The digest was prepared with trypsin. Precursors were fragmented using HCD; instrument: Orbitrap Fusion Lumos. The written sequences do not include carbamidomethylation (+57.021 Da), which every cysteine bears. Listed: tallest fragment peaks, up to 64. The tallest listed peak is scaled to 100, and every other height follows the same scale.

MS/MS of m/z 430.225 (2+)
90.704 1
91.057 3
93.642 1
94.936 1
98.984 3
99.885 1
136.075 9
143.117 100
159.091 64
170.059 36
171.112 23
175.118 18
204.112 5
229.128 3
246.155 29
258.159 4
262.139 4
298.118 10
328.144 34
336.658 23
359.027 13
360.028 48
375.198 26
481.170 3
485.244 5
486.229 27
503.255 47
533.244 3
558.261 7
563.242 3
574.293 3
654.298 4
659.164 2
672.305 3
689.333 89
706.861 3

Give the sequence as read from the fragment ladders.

The precursor m/z of 430.225 at charge 2+ translates to a neutral mass of 858.435 Da.

In the y series, reading runs from the C-terminus and begins at water plus a proton (19.018):
y1 175.118: +156.100 = R
y2 246.155: +71.037 = A
y3 375.198: +129.043 = E
y4 503.255: +128.057 = Q
y5 689.333: +186.078 = W
From the last y ion to the intact peptide (MH+): 170.11 = a gap, perhaps A + V, or G + L/I

b ladder (N-terminus first), start = proton (1.007):
b2 171.112: +170.105 = a gap, perhaps A + V, or G + L/I
b4 485.244: +314.132 = a gap, perhaps Q + W
From the last b ion up to MH+ less water: 356.19 = a stretch that the mass alone does not identify

Result: {170.105}WQEAR, incomplete where a mass is shown.

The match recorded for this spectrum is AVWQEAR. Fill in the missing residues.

170.105 = AV (calculated 170.106)
The peptide's calculated mass is 858.435 Da.

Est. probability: 0.99
Annotation: 143.117 is a2 | 159.091 is imm(W) | 171.112 is b2 | 175.118 is y1 | 229.128 is y2-17 | 246.155 is y2 | 336.658 is y5-17^2 | 375.198 is y3 | 485.244 is b4 | 486.229 is y4-17 | 503.255 is y4 | 672.305 is y5-17 | 689.333 is y5